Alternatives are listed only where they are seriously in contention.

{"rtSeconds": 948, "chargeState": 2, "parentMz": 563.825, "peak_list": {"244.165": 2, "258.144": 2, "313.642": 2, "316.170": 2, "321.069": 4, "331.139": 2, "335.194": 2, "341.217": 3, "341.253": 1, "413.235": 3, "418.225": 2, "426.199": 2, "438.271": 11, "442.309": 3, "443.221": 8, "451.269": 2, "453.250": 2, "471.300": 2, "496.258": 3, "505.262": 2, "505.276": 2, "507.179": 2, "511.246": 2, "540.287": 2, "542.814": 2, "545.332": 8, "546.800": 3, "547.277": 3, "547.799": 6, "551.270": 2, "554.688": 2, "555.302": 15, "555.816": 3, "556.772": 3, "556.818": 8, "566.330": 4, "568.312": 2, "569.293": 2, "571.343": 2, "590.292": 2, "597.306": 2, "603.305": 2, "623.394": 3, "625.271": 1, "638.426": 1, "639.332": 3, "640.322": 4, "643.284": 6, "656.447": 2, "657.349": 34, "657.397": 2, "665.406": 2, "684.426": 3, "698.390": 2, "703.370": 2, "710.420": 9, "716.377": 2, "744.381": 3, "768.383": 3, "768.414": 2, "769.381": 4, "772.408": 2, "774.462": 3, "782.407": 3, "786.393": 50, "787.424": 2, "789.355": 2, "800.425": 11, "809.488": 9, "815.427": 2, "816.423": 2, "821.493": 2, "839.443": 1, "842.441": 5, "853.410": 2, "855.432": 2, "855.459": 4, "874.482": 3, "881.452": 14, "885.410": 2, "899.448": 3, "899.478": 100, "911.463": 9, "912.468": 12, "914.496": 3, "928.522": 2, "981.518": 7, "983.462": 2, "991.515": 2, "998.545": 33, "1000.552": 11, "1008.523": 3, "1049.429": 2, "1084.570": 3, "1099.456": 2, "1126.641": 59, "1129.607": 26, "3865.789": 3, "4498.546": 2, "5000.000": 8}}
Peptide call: KVLETIHMR
Est. probability: 0.99
Alternative assignments: n/a
Molecular formula: C49H87N15O13S
Calculated mass: 1125.6328 Da
Share of listed intensity explained: 54%
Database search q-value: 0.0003
Precursor neutral mass: 1125.635 Da
Annotated peaks: y3 = 443.221, y5 = 657.349, y6 = 786.393, y7 = 899.478, y8 = 998.545, b3 = 341.253, b5 = 571.343, b6 = 684.426, b7 = 821.493, y3-NH3 = 426.199, y5-H2O = 639.332, y5-NH3 = 640.322, y6-H2O = 768.383, y7-H2O = 881.452, y8-NH3 = 981.518, p-NH3^2 = 555.302, p = 1126.641

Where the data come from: organism=Adineta vaga. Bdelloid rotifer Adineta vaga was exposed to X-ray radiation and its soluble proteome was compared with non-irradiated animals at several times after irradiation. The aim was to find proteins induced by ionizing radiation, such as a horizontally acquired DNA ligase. Sample conditions: material: whole animal soluble protein extract. Peptides were generated by digestion with trypsin. Instrument used: timsTOF Pro.